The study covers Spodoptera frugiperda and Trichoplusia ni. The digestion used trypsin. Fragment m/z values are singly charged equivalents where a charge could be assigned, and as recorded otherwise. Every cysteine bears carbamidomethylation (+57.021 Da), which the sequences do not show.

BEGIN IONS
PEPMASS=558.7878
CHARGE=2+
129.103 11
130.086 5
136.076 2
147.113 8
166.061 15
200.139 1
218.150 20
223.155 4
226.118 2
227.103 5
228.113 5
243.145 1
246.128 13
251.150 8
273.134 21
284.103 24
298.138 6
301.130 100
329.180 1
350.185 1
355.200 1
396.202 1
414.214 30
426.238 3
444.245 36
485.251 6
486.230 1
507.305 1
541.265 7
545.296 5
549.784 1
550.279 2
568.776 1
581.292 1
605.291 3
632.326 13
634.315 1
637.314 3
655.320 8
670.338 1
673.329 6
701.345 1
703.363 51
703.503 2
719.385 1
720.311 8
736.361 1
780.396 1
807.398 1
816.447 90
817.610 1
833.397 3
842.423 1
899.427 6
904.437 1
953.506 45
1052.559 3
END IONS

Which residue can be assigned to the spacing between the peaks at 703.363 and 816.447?
Subtraction gives 113.084, which matches the residue mass of leucine or isoleucine (L/I) (113.084).

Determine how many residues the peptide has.
10 amino acid residues.

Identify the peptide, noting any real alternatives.
YHLASTPEAK, probability 99%

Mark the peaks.
y1 147.113, y2 218.150, y4 444.245, y5 545.296, y6 632.326, y7 703.363, y8 816.447, y9 953.506, b2 301.130, b3 414.214, b4 485.251, b6 673.329, b8 899.427, y1-H2O 129.103, y1-NH3 130.086, y2-H2O 200.139, y3-H2O 329.180, y4-H2O 426.238, b3-H2O 396.202, b6-H2O 655.320, a2 273.134, parent-H2O++ 549.784, parent-NH3++ 550.279, internal HL-CO 223.155, internal PE 227.103, internal HL 251.150, internal PEA 298.138, immonium Y 136.076